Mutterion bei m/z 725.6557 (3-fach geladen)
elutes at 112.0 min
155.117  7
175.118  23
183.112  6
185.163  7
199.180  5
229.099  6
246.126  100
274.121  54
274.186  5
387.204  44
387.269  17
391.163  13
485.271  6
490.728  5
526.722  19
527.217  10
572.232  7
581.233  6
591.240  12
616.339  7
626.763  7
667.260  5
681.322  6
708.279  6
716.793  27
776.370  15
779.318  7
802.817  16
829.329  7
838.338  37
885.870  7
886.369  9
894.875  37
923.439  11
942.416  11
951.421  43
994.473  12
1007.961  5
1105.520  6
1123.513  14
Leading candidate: unknown
Precursor neutral mass: 2173.945 Da

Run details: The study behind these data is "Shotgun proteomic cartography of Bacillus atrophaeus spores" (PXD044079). Sample source (organism): Bacillus atrophaeus ATCC 9372. Shotgun proteomics was used to catalogue the proteome of Bacillus atrophaeus spores, a biological indicator used to test decontamination procedures. Four spore protein samples were analysed. Recorded for this sample: strain: ATCC 9372; material: spores; extract: SDS-PAGE single band, trypsin digest. Protease: trypsin. Measurements were performed with Q Exactive HF as the instrument.